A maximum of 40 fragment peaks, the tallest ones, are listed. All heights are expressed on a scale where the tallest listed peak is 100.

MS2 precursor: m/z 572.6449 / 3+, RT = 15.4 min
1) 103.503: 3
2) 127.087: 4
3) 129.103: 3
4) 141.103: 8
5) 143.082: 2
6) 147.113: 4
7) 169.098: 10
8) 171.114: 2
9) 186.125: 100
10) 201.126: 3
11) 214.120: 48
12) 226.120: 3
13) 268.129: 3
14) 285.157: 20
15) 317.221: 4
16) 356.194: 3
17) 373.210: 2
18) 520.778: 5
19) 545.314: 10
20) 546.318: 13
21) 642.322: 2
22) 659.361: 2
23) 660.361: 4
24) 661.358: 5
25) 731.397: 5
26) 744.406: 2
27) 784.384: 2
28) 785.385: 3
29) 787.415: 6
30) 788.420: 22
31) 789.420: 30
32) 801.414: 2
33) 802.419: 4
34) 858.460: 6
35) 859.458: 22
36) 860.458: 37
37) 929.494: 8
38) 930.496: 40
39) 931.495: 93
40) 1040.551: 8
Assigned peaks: 147.113 [y(1)]; 373.210 [y(3)]; 801.414 [y(7)]; 744.406 [y(13)++]; 802.419 [b(7)]; 129.103 [y(1)-H2O]; 784.384 [y(7)-NH3]; 201.126 [a(2)]; 858.460 [p++]
Rank 1: DIFRAQALNEGKPEK, probability 0.90
Error: +7.4 ppm | Cleavages seen: 5 of 14 | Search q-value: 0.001 | Protein's organism: Acididesulfobacillus acetoxydans | Measured neutral mass: 1714.913 Da | Order not fixed by the main ion series: D1-I2, F3-A7, N9-K12, P13-E14

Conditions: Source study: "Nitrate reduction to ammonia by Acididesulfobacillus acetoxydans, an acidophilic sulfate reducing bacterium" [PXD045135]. The sample material stems from Acididesulfobacillus acetoxydans. Cells sonicated, proteins reduced, alkylated, captured by protein aggregation capture, trypsin digested, C8 cleanup; nanoLC EASY-nLC1000 C18 50 min gradient, Orbitrap Exploris 480 DDA, MaxQuant LFQ. Conditions of this sample: strain: DSM 29876; material: cells; medium: anoxic basal medium with glycerol and yeast extract; time: mid-exponential phase; treatment: nitrate as electron acceptor (20 mM nitrate). The protein sample was treated with trypsin for digestion. Fragmentation by HCD; spectra measured on Orbitrap Exploris 480.